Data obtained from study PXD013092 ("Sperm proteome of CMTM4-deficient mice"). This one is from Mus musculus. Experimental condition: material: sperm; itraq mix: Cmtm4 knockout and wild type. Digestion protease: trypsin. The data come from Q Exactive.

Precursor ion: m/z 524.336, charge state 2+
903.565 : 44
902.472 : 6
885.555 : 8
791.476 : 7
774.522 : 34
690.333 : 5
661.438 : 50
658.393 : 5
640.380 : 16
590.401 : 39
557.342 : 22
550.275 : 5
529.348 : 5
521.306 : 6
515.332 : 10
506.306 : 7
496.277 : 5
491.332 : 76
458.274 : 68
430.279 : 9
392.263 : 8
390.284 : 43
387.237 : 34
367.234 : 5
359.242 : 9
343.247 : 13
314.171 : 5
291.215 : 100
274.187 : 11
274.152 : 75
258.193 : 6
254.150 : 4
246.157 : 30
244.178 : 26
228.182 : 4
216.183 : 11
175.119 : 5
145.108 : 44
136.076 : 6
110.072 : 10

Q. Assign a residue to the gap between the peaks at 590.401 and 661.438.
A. Difference 71.037, in line with alanine (A) (residue mass 71.037).

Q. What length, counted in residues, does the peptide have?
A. 7 residues.

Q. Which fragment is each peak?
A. intact tag 145.108, a1 246.157, b1 274.152, y1-NH3 274.187, y1 291.215, a2 359.242, b2 387.237, y2 390.284, a3 430.279, b3 458.274, y3 491.332, prec-H2O++ 515.332, a4 529.348, b4 557.342, y4 590.401, b5-H2O 640.380, b5 658.393, y5 661.438, y6 774.522

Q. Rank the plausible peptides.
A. [iTRAQ4plex]-EIAVTVK[iTRAQ4plex]
Reliability: near certain

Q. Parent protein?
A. T-complex protein 1 subunit eta (Cct7, P80313), residues 138 to 144.

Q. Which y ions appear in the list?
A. y1, y2, y3, y4, y5 and y6.